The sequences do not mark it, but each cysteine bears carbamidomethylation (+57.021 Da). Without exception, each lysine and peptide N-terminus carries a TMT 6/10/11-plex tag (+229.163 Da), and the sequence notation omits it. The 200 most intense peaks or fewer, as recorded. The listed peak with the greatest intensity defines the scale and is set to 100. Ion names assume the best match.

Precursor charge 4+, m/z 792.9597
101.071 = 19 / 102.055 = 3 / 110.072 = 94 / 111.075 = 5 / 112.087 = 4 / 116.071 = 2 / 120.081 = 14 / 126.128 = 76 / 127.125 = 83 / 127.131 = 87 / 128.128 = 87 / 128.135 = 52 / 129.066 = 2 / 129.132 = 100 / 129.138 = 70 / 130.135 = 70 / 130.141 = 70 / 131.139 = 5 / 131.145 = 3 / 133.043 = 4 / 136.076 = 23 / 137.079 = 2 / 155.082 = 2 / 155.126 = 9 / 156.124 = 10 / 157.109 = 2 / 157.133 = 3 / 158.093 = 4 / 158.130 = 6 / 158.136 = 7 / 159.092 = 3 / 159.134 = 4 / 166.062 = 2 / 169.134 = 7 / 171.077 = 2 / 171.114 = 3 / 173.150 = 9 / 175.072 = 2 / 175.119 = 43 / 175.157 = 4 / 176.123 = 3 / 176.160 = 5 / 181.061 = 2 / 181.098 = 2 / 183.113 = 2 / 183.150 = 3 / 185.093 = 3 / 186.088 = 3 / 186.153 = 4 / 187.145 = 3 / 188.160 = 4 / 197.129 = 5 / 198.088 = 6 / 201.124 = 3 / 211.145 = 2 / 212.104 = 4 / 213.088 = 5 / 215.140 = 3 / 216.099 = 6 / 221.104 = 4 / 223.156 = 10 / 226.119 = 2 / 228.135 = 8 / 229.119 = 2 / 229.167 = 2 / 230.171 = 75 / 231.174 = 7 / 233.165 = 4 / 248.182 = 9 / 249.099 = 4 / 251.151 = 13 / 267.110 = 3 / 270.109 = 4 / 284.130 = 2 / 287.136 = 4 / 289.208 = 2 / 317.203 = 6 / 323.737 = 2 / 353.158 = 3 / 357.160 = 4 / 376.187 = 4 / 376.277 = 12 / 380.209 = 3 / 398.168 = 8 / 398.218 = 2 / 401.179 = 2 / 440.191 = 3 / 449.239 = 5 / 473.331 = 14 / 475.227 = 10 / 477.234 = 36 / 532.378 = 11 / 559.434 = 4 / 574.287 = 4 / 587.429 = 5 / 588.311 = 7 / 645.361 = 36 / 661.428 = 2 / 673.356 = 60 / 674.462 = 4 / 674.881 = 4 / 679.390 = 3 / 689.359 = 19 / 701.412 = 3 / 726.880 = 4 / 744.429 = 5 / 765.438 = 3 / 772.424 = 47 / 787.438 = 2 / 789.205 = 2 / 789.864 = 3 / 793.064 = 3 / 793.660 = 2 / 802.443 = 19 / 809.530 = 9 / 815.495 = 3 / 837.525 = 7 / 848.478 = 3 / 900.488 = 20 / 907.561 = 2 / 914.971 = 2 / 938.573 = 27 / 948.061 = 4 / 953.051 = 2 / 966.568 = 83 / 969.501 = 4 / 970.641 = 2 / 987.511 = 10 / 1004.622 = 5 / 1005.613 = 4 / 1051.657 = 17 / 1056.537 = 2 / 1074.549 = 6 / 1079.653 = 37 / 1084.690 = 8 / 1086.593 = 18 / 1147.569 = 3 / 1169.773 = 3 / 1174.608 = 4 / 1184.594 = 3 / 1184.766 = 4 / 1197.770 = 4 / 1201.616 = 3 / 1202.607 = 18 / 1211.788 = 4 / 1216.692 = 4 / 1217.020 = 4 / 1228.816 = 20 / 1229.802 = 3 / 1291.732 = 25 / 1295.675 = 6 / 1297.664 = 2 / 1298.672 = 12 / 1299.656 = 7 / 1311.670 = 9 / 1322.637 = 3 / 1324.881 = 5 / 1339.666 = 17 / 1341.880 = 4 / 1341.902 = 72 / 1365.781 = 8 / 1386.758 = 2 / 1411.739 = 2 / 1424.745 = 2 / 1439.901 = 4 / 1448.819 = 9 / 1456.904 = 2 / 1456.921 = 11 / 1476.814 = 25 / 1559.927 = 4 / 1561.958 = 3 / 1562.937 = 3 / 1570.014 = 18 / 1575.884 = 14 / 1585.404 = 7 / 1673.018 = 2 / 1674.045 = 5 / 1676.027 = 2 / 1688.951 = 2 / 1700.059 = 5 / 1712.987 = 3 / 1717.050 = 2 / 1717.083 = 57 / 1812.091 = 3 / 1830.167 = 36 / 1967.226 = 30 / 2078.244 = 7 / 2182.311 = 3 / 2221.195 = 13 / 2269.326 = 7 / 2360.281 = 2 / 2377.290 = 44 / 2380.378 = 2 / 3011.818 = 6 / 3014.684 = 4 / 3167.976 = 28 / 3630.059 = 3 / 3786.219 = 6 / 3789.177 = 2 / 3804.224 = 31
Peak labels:
175.12: y1 +R
532.38: y2 +K
1228.82: y6
1341.90: y7 +L
1456.92: y8 +D
1570.01: y9 +L
1717.08: y10 +F
1830.17: y11 +L
1967.23: y12 +H
2182.31: y14 +SQ
317.20: b1 +S
477.23: b2 +C
574.29: b3 +P
673.36: b4 +V
772.42: b5 +V
900.49: b6 +Q
987.51: b7 +S
1074.55: b8 +S
1202.61: b9 +Q
1339.67: b10 +H
726.88: b11++ +L
157.11: y1-H2O
158.09: y1-NH3
1211.79: y6-NH3
1324.88: y7-NH3
1439.90: y8-NH3
1700.06: y10-NH3
2078.24: y13-NH3
2380.38: y16-NH3
969.50: b7-H2O
1056.54: b8-H2O
1184.59: b9-H2O
1322.64: b10-NH3
289.21: a1
449.24: a2
645.36: a4
744.43: a5
1174.61: a9
1311.67: a10
169.13: internal-PV-CO
175.07: internal-SS
183.15: internal-LP-CO
197.13: internal-PV
198.09: internal-QS-H2O
201.12: internal-LD-CO
211.15: internal-LP
216.10: internal-QS
223.16: internal-HL-CO
228.14: internal-VQ
229.12: internal-LD
251.15: internal-HL
353.16: internal-SQH
357.16: internal-CPV
376.19: internal-FLD
398.22: internal-HLF
440.19: internal-SSQH
101.07: imm Q
102.06: imm E
110.07: imm H
112.09: imm R-NH3
120.08: imm F
133.04: imm C(cam)
230.17: tag ion
126.13: tag reporter
127.13: tag reporter
127.13: tag reporter
128.13: tag reporter
128.14: tag reporter
129.13: tag reporter
129.14: tag reporter
130.14: tag reporter
130.14: tag reporter
131.14: tag reporter
131.15: tag reporter
111.08: imm H isotope
176.12: y1 isotope
231.17: tag ion isotope
Rank 1: SCPVVQSSQHLFLDLPKLEKR (99%)
Modified residues: only the fixed ones | Elemental formula: C134[13C]12H241N34[15N]3O38S | Calculated mass: 3167.8098 Da | Precursor error: -0.0 ppm | Intensity explained: 65% | Bond coverage: 17 of 20 | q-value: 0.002 | Species: Homo sapiens | Residues the ladder does not order: P16-E19

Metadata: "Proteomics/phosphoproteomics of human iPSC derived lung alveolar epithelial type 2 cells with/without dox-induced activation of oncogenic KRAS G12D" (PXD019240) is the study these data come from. Sample origin: Homo sapiens. Experimental condition: strain: iPSC line with NKX2-1 GFP and SFTPC tdTomato reporters; material: iPSC-derived alveolar epithelial type 2 cells; genotype: doxycycline-inducible KRAS G12D in AAVS1; extract: whole proteome; tmt mix: doxycycline vs vehicle. The proteins underwent trypsin digestion. The data come from Q Exactive HF-X. The peak lists were processed by MaxQuant, which moves fragments of known charge to their 1+ m/z.